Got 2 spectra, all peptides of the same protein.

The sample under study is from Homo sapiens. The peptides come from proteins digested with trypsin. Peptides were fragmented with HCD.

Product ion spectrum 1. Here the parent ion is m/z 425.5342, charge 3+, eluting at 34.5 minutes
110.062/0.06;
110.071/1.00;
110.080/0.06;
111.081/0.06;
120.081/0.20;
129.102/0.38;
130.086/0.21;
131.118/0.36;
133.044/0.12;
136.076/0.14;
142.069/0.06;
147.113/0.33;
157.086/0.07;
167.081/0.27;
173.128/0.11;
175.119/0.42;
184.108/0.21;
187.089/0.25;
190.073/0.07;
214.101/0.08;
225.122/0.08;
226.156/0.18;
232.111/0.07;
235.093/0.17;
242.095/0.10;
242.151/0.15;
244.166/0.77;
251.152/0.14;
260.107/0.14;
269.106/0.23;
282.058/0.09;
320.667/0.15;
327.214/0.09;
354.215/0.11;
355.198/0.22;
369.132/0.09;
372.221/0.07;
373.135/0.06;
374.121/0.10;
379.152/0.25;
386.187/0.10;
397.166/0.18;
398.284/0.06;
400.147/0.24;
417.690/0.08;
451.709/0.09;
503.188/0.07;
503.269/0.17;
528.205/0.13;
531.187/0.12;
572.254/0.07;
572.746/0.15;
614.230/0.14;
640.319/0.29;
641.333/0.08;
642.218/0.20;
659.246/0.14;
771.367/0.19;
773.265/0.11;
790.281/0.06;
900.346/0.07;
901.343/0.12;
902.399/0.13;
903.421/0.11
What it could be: {"IQMMMHMQPK": "confident"}
Peak identities:
* 147.113 = y1
* 244.166 = y2
* 372.221 = y3
* 503.269 = y4
* 640.319 = y5
* 320.667 = y5^2+
* 771.367 = y6
* 386.187 = y6^2+
* 902.399 = y7
* 451.709 = y7^2+
* 242.151 = b2
* 129.102 = y1-H2O
* 130.086 = y1-NH3
* 226.156 = y2-H2O
* 354.215 = y3-H2O
* 355.198 = y3-NH3
* 572.746 = y9-NH3^2+
* 225.122 = b2-NH3
* 397.166 = int(HMQ)
* 400.147 = int(MMH)
* 528.205 = int(MHMQ)
* 531.187 = int(MMMH)
* 110.071 = Imm-H

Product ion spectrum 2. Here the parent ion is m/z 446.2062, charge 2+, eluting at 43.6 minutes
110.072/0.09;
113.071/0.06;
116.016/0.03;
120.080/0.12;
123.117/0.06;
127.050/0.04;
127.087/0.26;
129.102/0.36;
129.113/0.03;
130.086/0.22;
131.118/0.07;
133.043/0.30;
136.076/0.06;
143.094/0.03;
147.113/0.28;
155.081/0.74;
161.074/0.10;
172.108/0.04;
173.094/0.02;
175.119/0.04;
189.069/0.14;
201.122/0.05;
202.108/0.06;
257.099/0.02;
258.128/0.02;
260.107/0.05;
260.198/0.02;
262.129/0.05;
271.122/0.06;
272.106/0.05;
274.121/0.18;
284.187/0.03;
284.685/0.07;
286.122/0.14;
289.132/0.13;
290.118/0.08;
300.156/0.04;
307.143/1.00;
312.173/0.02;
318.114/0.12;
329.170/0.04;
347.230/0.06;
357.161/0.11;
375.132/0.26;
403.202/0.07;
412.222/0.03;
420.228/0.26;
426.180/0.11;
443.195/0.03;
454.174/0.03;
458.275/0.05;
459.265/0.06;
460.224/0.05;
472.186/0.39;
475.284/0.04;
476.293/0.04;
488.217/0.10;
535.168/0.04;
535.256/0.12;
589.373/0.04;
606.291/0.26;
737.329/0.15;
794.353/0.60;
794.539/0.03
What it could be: {"PGMADIC(+57.02)K": "confident"}
Peak identities:
* 147.113 = y1
* 307.143 = y2
* 420.228 = y3
* 535.256 = y4
* 606.291 = y5
* 737.329 = y6
* 794.353 = y7
* 155.081 = b2
* 286.122 = b3
* 357.161 = b4
* 472.186 = b5
* 129.102 = y1-H2O
* 130.086 = y1-NH3
* 289.132 = y2-H2O
* 290.118 = y2-NH3
* 403.202 = y3-NH3
* 454.174 = b5-H2O
* 127.087 = a2
* 258.128 = a3
* 161.074 = int(GM-CO)
* 189.069 = int(GM)
* 260.107 = int(GMA)
* 274.121 = int(IC(+57.02))
* 300.156 = int(ADI)
* 318.114 = int(MAD)
* 375.132 = int(GMAD)
* 133.043 = Imm-C(cam)

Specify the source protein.
Prosaposin (PSAP, P07602).

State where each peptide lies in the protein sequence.
PGMADICK (235-242), IQMMMHMQPK (253-262).

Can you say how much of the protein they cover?
Of 524 residues, they cover 18 (3%).